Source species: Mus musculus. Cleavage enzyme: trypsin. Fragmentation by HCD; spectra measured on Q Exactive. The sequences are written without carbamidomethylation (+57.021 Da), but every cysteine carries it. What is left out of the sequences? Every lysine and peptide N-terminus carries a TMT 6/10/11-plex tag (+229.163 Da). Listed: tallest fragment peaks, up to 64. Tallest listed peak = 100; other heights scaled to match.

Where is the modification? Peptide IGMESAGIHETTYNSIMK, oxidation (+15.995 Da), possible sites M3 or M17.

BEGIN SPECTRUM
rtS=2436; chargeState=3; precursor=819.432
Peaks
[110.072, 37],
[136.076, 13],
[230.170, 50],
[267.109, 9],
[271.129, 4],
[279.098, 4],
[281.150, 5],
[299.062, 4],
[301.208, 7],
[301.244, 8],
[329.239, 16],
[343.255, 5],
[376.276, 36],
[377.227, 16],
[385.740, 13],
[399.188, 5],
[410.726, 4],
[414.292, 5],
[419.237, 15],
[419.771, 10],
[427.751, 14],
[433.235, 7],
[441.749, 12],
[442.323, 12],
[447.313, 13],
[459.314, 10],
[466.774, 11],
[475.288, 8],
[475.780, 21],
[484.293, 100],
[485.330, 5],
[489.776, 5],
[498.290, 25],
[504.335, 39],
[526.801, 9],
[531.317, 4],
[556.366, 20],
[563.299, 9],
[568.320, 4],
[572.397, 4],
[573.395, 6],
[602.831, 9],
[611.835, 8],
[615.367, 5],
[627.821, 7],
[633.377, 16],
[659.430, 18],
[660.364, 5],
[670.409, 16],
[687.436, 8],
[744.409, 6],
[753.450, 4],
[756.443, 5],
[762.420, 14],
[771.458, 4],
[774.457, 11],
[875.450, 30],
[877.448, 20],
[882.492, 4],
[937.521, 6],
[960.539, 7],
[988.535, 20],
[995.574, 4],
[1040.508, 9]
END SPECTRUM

Judged by y_5++ at 419.237, b_7 at 875.450 and b_8 at 988.535, the fit is to M17 and not to M3. site: M17 | peptide: IGMESAGIHETTYNSIM[Oxidation]K.

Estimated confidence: 0.90
Annotation: 230.170 is intact tag | 110.072 is imm H | 376.276 is y_1 | 875.450 is b_7 | 988.535 is b_8 | 659.430 is y_4-CH4SO | 419.237 is y_5++ | 136.076 is imm Y | 459.314 is y_2-CH4SO | 563.299 is b_9++ | 960.539 is a_8 | 627.821 is b_10++ | 660.364 is b_4 | 343.255 is b_1 | 410.726 is y_5-NH3++ | 572.397 is y_3-CH4SO | 531.317 is b_3